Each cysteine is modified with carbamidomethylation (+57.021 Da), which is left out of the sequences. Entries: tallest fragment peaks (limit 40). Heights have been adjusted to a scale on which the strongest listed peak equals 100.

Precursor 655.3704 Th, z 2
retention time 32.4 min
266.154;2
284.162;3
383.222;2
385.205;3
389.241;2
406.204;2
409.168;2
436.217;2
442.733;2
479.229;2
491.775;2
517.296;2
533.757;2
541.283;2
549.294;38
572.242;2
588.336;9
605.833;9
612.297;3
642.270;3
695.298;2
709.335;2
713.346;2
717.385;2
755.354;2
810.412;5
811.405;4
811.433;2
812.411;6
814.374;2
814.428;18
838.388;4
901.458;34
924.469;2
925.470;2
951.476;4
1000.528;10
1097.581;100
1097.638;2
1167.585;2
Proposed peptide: VLPVSPEAGAELK - 99%
Molecular formula: C59H100N14O19; Monoisotopic mass: 1308.7289 Da; Mass error: -2.0 ppm; Intensity explained: 75%; Bonds covered: 8 of 12; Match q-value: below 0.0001; Taxon: Caulobacter vibrioides; Order taken from the database: P6-E7, G9-A10, E11-K13
Peak labels: {"y3": 389.241, "y5": 517.296, "y6": 588.336, "y8": 814.428, "y9": 901.458, "y10": 1000.528, "y11": 1097.581, "y11^2": 549.294, "y12^2": 605.833, "int(PVS)": 284.162}

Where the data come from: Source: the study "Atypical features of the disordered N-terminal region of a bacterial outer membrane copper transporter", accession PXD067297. Sample source (organism): Caulobacter vibrioides NA1000. The sample: strain: NA1000; medium: PYE. Digested with trypsin. Measurements were performed with timsTOF Pro as the instrument.